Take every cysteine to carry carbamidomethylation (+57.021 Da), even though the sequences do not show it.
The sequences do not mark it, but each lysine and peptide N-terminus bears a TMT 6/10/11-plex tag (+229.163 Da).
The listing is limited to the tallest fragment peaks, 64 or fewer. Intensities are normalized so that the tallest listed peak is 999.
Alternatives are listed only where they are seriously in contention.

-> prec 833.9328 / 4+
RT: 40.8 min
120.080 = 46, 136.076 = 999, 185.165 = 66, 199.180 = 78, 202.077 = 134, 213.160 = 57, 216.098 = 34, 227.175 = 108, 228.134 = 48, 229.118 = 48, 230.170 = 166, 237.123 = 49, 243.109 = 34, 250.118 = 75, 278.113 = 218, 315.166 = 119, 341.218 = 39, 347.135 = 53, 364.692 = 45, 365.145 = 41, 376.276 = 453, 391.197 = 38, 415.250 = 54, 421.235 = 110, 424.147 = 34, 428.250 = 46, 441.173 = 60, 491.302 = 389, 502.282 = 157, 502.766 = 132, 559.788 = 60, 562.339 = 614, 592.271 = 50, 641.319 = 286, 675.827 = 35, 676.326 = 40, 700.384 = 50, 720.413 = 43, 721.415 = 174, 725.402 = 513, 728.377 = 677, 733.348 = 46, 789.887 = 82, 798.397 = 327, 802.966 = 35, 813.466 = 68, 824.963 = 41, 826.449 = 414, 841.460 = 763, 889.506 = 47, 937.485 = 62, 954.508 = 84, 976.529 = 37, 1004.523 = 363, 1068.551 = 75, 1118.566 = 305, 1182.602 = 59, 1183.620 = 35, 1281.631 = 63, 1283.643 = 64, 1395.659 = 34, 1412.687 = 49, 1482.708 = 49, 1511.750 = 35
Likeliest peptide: ANSPELYNYSNLIIVETNNQTYADK (high, 99%)
Calculated monoisotopic mass: 3331.6978 Da | Precursor mass error: +1.3 ppm | Cleavages seen: 19 of 24 | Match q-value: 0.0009 | Measured neutral mass: 3331.702 Da
Marked peaks:
120.080 = 46 (?), 136.076 = 999 (imm Y), 185.165 = 66 (IV-CO internal), 199.180 = 78 (LI-CO internal), 202.077 = 134 (?), 213.160 = 57 (IV internal), 216.098 = 34 (TN internal), 227.175 = 108 (LI internal), 228.134 = 48 (NL internal), 229.118 = 48 (VE internal), 230.170 = 166 (intact tag), 237.123 = 49 (?), 243.109 = 34 (NQ internal), 250.118 = 75 (YN-CO internal), 278.113 = 218 (YN internal), 315.166 = 119 (SNL internal), 341.218 = 39 (NLI internal), 347.135 = 53 (NYS-H2O internal), 364.692 = 45 (?), 365.145 = 41 (NYS internal), 376.276 = 453 (y1), 391.197 = 38 (LYN internal), 415.250 = 54 (b2), 421.235 = 110 (?), 424.147 = 34 (?), 428.250 = 46 (SNLI internal), 441.173 = 60 (YNY internal), 491.302 = 389 (y2), 502.282 = 157 (b3), 502.766 = 132 (?), 559.788 = 60 (?), 562.339 = 614 (y3), 592.271 = 50 (?), 641.319 = 286 (?), 675.827 = 35 (?), 676.326 = 40 (?), 700.384 = 50 (a5), 720.413 = 43 (?), 721.415 = 174 (?), 725.402 = 513 (y4), 728.377 = 677 (b5), 733.348 = 46 (?), 789.887 = 82 (?), 798.397 = 327 (?), 802.966 = 35 (?), 813.466 = 68 (a6), 824.963 = 41 (?), 826.449 = 414 (y5), 841.460 = 763 (b6), 889.506 = 47 (?), 937.485 = 62 (y6-NH3), 954.508 = 84 (y6), 976.529 = 37 (a7), 1004.523 = 363 (b7), 1068.551 = 75 (y7), 1118.566 = 305 (b8), 1182.602 = 59 (y8), 1183.620 = 35 (?), 1281.631 = 63 (b9), 1283.643 = 64 (y9), 1395.659 = 34 (y10-NH3), 1412.687 = 49 (y10), 1482.708 = 49 (b11), 1511.750 = 35 (y11)

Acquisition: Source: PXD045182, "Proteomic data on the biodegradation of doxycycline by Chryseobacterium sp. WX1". The sample under study is from Chryseobacterium sp. P567. The peptides come from proteins digested with trypsin. Fragmentation was carried out by HCD, with Orbitrap Exploris 480 as the instrument.